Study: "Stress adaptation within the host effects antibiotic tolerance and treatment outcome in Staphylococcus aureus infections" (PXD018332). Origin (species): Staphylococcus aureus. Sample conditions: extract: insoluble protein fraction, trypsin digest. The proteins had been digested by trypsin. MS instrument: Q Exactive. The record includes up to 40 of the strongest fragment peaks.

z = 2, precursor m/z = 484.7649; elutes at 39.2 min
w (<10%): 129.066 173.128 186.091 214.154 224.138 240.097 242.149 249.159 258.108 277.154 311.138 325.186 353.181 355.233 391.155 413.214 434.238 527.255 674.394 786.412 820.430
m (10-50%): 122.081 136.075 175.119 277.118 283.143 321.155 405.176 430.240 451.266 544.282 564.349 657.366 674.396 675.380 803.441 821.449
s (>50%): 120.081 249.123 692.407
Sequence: FEQIIYR
Confidence: 0.99
Lower-ranked matches: none close
Elemental formula: C46H69N11O12
Matched intensity: 74%
From protein: 3'-5' exonuclease DinG (dinG, Q99U34)
Residues: 214-220
What each peak is:
ion	m/z
y5	692.41
immonium F	120.08
a2	249.12
y4	564.35
y3	451.27
y6	821.45
y5-NH3	675.38
b2	277.12
immonium Y	136.08
y1	175.12
y2-NH3	321.16
y6-H2O	803.44
b3	405.18
int IY-CO	249.16
int EQ-H2O	240.10
int QI-CO	214.15
int IY	277.15
int EQ	258.11
y3-NH3	434.24
int QI	242.15
int QII	355.23
Looks chimeric with: FYINPTGR, charge 2, m/z 484.25; its peaks: b2 311.14, y4 430.24, y5 544.28, y6 657.37, y7 820.43